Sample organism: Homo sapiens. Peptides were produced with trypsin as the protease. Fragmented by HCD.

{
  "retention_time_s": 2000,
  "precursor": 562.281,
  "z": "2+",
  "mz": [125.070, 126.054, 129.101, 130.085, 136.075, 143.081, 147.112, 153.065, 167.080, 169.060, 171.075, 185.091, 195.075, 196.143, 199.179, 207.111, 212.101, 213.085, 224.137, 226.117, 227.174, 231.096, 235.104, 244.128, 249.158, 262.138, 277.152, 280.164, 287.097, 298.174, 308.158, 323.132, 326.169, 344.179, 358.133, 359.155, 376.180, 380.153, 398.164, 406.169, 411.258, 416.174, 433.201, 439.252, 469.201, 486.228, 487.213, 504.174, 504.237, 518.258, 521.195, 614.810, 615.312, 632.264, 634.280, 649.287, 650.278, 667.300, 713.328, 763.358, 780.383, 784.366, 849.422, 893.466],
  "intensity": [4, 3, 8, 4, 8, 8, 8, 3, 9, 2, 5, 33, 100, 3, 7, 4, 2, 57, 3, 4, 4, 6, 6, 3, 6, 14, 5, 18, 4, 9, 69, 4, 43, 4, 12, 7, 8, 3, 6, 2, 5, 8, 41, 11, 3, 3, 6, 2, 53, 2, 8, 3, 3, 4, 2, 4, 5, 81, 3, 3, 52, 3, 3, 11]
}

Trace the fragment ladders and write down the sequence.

The 2+ precursor ion, m/z 562.281, has neutral mass 1122.547 Da.

y fragments, read from the C-terminus, starting with one water and one proton (19.018):
y1 147.112: +128.094 = K
y2 262.138: +115.026 = D
y3 376.180: +114.042 = N
y4 433.201: +57.021 = G
y5 504.237: +71.036 = A
y6 667.300: +163.063 = Y
y7 780.383: +113.083 = L/I
y8 893.466: +113.083 = L/I
Step from the final y ion to the whole peptide (MH+): 230.09 = possibly E + T

The b series is read from the N-terminus and starts from a proton (1.007):
b2 231.096: +230.089 = possibly E + T
b3 344.179: +113.083 = L/I

The steps fix [230.089]LLYAGNDK, where a mass stands for residues that they leave open. Any L could be I.

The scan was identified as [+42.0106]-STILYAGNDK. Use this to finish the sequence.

- [+42.0106]-ST: calculated 230.090, observed 230.089
Calculated mass 1122.556 Da; observed 1122.547 Da.

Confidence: near certain, 99%
Explained peaks: 147.11 (y_1); 262.14 (y_2); 376.18 (y_3); 433.20 (y_4); 504.24 (y_5); 667.30 (y_6); 780.38 (y_7); 893.47 (y_8); 231.10 (b_2); 344.18 (b_3); 129.10 (y_1-H2O); 130.09 (y_1-NH3); 244.13 (y_2-H2O); 359.16 (y_3-NH3); 416.17 (y_4-NH3); 486.23 (y_5-H2O); 487.21 (y_5-NH3); 649.29 (y_6-H2O); 650.28 (y_6-NH3); 763.36 (y_7-NH3); 213.09 (b_2-H2O); 326.17 (b_3-H2O); 439.25 (b_4-H2O); 199.18 (IL-CO internal); 207.11 (YA-CO internal); 227.17 (IL internal); 235.10 (YA internal); 249.16 (LY-CO internal); 277.15 (LY internal); 287.10 (GND internal); 358.13 (AGND internal); 406.17 (YAGN internal); 136.08 (imm. Y)